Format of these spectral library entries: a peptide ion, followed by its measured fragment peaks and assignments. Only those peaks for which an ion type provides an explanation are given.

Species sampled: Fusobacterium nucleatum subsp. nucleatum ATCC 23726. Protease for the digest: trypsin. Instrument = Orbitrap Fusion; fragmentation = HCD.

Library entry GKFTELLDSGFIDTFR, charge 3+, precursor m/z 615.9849
158.092:0.063 "y1-NH3"
175.119:0.310 "y1"
186.124:0.126 "b2"
199.180:0.118 "internal-LL-CO"
201.123:0.135 "internal-LD-CO"
215.139:0.111 "internal-EL-CO"
221.128:0.062 "internal-FT-CO"
227.175:0.071 "internal-LL"
229.118:0.143 "internal-LD"
231.097:0.070 "internal-TE"
231.113:0.064 "internal-FT-H2O"
243.134:0.078 "internal-EL"
249.124:0.091 "internal-FT"
305.161:0.097 "y2-NH3"
322.188:0.076 "y2"
344.181:0.055 "internal-TEL"
360.155:0.078 "internal-FTE-H2O"
378.166:0.086 "internal-FTE"
423.236:0.661 "y3"
491.251:0.064 "internal-FTEL"
520.251:0.086 "y4-H2O"
521.239:0.070 "y4-NH3"
538.263:1.000 "y4"
563.284:0.103 "b5"
651.347:0.822 "y5"
658.360:0.121 "b6-H2O"
676.368:0.210 "b6"
771.446:0.083 "b7-H2O"
798.417:0.203 "y6"
855.438:0.280 "y7"
904.485:0.053 "b8"
942.470:0.261 "y8"
1039.485:0.067 "y9-H2O"
1048.533:0.091 "b10"
1057.497:0.234 "y9"
Match probability: 99%